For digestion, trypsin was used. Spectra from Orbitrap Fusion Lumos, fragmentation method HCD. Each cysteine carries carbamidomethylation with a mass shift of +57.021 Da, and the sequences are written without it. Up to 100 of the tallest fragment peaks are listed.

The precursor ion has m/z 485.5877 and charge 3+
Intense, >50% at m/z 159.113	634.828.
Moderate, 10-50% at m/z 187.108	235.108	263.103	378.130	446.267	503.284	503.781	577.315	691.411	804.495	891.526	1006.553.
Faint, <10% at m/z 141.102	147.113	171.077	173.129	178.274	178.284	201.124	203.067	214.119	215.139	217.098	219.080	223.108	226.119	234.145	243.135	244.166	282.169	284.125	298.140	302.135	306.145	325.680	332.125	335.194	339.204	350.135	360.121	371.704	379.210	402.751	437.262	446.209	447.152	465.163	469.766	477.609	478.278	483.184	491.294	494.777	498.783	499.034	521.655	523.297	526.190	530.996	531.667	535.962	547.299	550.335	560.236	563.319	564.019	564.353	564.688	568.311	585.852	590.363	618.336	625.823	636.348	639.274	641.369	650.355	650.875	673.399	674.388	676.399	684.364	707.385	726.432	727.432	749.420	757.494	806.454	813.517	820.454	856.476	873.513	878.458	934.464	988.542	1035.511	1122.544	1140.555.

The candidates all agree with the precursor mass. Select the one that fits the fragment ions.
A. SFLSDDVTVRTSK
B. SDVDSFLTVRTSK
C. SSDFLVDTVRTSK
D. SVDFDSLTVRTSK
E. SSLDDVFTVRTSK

It's D: SVDFDSLTVRTSK. For the b and y ions, the match counts are 8 for A, 12 for B, 7 for C, 17 for D and 7 for E.

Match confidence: 99%
What each peak is: a2 159.113, y11²⁺ 634.828, y6 691.411, int(DF-CO) 235.108, y9 1006.553, y8 891.526, b2 187.108, y10²⁺ 577.315, int(DF) 263.103, y9²⁺ 503.781, y7 804.495, y8²⁺ 446.267, int(DFD) 378.130, y5 590.363, y4 491.294, y1 147.113, y11-H2O²⁺ 625.823, int(DFDS) 465.163, b3 302.135, int(SL-CO) 173.129, y6-H2O 673.399, y9-H2O 988.542, y9-H2O²⁺ 494.777, y10-H2O²⁺ 568.311, int(FDS) 350.135, y3 335.194, int(LT) 215.139, y6-NH3 674.388, y2 234.145, y8-H2O 873.513, y7²⁺ 402.751, int(SL) 201.124, int(FDS-H2O) 332.125, y12²⁺ 684.364, int(DS) 203.067, y8-H2O²⁺ 437.262, b3-H2O 284.125